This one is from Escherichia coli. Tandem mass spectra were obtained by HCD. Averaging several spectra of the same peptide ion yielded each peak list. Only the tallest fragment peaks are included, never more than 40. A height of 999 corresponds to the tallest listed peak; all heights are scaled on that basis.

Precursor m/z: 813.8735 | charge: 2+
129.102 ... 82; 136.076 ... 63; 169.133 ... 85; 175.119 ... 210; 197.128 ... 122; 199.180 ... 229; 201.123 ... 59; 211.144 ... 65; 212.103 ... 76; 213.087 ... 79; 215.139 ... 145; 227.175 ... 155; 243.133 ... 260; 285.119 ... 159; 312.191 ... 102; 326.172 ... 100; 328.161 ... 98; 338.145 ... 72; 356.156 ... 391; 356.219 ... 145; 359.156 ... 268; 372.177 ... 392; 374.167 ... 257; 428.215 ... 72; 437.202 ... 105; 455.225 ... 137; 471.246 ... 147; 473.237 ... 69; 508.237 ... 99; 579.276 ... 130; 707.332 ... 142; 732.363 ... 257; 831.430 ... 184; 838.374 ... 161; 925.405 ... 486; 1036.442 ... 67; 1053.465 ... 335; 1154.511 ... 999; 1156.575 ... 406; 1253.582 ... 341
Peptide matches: {"SGTGAVTQSMQAAMMR": "very strong, 99%"}
Molecular formula: C63H111N21O23S3
Monoisotopic mass: 1625.7324 Da
Share of listed intensity explained: 54%
Protein's organism: Escherichia coli
Fragment assignments:
175.119	y1
437.202	y3
508.237	y4
579.276	y5
707.332	y6
838.374	y7
925.405	y8
1053.465	y9
1154.511	y10
1253.582	y11
374.167	b5
473.237	b6
1036.442	y9-NH3
285.119	b4-H2O
356.156	b5-H2O
455.225	b6-H2O
201.123	internal VT